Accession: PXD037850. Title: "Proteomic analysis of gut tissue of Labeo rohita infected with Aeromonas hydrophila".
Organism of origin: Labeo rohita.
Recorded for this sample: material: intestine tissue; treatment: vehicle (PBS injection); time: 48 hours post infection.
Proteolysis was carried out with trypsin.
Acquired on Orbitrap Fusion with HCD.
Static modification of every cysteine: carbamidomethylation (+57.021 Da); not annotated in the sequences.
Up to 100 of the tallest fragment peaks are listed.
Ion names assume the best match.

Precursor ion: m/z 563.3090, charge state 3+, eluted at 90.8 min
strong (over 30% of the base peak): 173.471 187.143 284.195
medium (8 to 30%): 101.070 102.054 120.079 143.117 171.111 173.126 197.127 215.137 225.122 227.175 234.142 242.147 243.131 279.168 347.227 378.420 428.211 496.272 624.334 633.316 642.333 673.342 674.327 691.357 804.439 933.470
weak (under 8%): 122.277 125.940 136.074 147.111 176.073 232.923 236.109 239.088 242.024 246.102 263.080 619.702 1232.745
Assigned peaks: {"y1 +K": 147.111, "y2 +S": 234.142, "y3 +L": 347.227, "y6 +QSE": 691.357, "y7 +L": 804.439, "b2 +TL": 215.137, "y6-H2O": 673.342, "y6-NH3": 674.327, "b2-H2O": 197.127, "b5-NH3": 496.272, "b6-H2O": 624.334, "a2": 187.143, "internal QGLE": 428.211, "imm Q": 101.070, "imm E": 102.054}
Rank 1: TLQGLEIELQSELSK (good, 90%)
Modified residues: none
Elemental formula: C73H126N18O27
Bond coverage: 6 of 14
Measured neutral mass: 1686.905 Da